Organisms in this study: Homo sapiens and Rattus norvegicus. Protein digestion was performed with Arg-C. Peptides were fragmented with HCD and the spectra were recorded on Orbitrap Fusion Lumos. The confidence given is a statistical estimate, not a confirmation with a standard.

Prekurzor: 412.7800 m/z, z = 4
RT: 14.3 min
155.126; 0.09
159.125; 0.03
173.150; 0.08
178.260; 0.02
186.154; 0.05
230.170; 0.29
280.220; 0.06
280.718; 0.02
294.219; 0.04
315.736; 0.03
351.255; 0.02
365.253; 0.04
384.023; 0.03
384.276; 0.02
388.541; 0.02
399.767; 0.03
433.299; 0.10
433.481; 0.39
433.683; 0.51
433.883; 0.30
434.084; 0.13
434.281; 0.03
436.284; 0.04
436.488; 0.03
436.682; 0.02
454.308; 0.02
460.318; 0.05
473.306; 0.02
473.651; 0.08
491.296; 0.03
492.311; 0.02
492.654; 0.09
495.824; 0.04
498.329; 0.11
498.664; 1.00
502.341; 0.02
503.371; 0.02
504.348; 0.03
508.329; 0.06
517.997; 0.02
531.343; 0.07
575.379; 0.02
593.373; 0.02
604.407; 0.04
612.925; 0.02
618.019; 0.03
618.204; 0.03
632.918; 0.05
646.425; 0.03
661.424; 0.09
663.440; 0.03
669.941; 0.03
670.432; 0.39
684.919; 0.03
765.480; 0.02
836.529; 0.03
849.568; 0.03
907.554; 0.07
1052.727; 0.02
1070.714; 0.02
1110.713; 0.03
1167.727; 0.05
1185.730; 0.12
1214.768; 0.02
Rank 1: (+229.16)-K(+229.16)AAAK(+229.16)K(+229.16)D, very likely, 90%
Mass error: +3.3 ppm
Share of listed intensity explained: 9%
Cleavages seen: 4 of 6
Order taken from the database: A4-K5, K6-D7
Explained peaks:
230.170 cleaved tag
531.343 y6^2
365.253 b3^2
294.219 b1^2
495.824 y5^2
491.296 y2